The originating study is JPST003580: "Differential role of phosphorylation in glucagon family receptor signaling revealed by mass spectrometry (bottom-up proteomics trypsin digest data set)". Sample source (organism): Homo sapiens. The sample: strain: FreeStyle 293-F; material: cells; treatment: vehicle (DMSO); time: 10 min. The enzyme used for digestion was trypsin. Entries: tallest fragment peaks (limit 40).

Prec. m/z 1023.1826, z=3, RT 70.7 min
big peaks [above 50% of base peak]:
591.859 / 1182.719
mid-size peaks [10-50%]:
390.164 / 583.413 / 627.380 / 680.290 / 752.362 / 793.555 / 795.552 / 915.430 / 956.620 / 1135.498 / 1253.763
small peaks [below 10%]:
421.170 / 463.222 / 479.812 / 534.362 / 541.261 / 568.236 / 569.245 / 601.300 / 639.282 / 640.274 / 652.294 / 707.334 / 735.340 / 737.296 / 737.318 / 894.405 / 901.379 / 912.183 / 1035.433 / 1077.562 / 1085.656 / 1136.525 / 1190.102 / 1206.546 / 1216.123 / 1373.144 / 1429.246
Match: YEQFALYGYATTADGYAPEYPLPLIIK (99%)
PTMs: none
Calculated monoisotopic mass: 3066.5266 Da
Precursor error: -0.2 ppm
Explained intensity: 75%
Backbone bonds with an ion: 13 of 26
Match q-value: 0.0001
Protein: Desmocollin-1 (DSC1, Q08554)
Residues: 205-231
Observed mass: 3066.526 Da
Order not fixed by the main ion series: Y1-Q3, G8-Y9, T11-Y16, P21-L22, P23-K27
Matched peaks:
  1182.719 y10
  591.859 y10(2+)
  793.555 y7
  752.362 b6
  1135.498 b9
  583.413 y5
  956.620 y8
  915.430 b7
  390.164 int(PEY)
  627.380 y11(2+)
  1253.763 y11
  639.282 b5
  1206.546 b10
  421.170 b3
  534.362 int(PLPLI)
  568.236 b4
  1085.656 y9
  735.340 b6-NH3